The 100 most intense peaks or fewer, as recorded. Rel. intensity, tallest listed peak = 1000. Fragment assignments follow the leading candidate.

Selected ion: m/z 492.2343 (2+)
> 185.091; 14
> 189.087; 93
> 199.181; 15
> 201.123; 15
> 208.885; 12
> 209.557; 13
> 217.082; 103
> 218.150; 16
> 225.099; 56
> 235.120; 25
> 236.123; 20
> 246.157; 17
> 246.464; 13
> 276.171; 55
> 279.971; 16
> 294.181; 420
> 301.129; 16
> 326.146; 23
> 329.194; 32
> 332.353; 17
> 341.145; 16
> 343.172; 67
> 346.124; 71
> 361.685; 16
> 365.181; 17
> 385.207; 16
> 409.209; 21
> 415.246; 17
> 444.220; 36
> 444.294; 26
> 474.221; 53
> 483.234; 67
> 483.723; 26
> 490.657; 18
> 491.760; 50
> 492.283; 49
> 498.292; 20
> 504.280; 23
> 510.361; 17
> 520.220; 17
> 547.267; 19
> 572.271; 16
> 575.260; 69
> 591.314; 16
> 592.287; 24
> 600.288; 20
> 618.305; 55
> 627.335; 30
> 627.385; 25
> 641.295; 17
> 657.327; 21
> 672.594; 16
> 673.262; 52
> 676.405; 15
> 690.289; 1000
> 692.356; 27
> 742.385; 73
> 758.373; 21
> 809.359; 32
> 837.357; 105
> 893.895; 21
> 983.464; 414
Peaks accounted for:
| m/z | ion |
|---|---|
| 294.181 | y2 +FK |
| 409.209 | y3 +D |
| 641.295 | y5 +TM |
| 343.172 | b3 +RAD |
| 444.220 | b4 +T |
| 575.260 | b5 +M |
| 690.289 | b6 +D |
| 837.357 | b7 +F |
| 276.171 | y2-H2O |
| 326.146 | b3-NH3 |
| 673.262 | b6-NH3 |
| 547.267 | a5 |
| 809.359 | a7 |
| 483.234 | precursor-H2O++ |
| 483.723 | precursor-NH3++ |
| 983.464 | precursor |
| 189.087 | int. DT-CO |
| 217.082 | int. DT |
Likeliest peptide: RADTMDFK
Assignment confidence: high, 99%
Modified residues: none
Monoisotopic mass: 982.4542 Da
Precursor error: -0.2 ppm
Matched intensity: 70%
Backbone bonds with an ion: 5 of 7
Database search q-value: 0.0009
Source protein: Nucleoporin NUP192 (NUP192, P47054)
Protein positions: 296-303
Precursor neutral mass: 982.454 Da
Order not fixed by the main ion series: R1-D3

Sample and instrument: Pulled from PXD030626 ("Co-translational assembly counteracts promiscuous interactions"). Sample origin: Saccharomyces cerevisiae. The sample: material: affinity pull-down eluate. Protein digestion was performed with trypsin. The mass spectrometer was Orbitrap Fusion Lumos. Multiply charged fragments may be listed at their singly charged m/z, since the data were charge-deconvoluted.